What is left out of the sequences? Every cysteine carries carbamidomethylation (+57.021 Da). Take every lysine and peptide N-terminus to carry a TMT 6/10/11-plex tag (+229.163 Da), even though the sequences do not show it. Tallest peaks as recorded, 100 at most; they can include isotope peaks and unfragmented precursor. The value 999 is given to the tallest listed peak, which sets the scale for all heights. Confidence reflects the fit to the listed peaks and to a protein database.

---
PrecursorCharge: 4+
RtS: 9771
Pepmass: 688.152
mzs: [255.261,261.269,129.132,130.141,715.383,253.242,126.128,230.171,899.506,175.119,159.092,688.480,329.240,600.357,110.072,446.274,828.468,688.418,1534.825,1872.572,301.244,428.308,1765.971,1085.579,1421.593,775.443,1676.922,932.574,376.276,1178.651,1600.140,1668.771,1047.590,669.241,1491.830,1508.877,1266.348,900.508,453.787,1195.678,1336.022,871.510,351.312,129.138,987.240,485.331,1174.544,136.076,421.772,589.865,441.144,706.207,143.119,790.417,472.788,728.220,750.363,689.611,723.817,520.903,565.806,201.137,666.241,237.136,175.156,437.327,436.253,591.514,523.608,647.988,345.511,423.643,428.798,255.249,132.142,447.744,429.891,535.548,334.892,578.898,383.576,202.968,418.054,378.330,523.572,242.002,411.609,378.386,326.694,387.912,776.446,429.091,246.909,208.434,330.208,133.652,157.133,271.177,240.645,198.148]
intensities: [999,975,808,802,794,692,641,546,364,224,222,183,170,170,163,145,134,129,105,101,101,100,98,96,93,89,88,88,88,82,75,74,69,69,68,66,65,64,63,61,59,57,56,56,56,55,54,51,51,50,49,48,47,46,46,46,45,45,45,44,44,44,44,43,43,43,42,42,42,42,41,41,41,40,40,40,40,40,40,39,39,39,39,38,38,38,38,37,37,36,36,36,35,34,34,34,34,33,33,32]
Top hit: VVGDDIAWLKFDKEGTLR [0.99]
Mods: only the fixed ones
Chemical formula: C118[13C]12H208N27[15N]3O34
Monoisotopic mass: 2748.5783 Da
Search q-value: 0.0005
From protein: phosphoenolpyruvate carboxykinase (GTP) (MGAL_10B018446, A0A8B6CG53)
Position in protein: 330-347
Observed mass: 2748.579 Da
Residues the ladder does not order: L9-D12, K13-E14, G15-L17
Matched peaks: 175.119 y1 | 446.274 y4 | 932.574 y6 | 329.240 b1 | 428.308 b2 | 485.331 b3 | 600.357 b4 | 715.383 b5 | 828.468 b6 | 899.506 b7 | 1085.579 b8 | 271.177 y2-NH3 | 301.244 a1 | 871.510 a7 | 159.092 imm(W) | 230.171 tag ion | 126.128 tag reporter | 129.132 tag reporter | 129.138 tag reporter | 130.141 tag reporter | 900.508 b7 13C

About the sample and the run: organism=Mytilus galloprovincialis. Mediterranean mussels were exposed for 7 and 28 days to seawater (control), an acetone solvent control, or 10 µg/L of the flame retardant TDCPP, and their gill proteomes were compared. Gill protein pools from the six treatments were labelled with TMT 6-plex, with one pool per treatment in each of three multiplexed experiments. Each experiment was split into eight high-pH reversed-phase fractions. The sample: run type: fraction series; material: gills; mixed conditions: control, solvent control (acetone) and TDCPP 10 µg/L at 7 and 28 days; extract: high pH reversed-phase peptide fraction; fraction: fraction 6. The protein sample was treated with trypsin for digestion. These spectra were measured on LTQ Orbitrap Elite.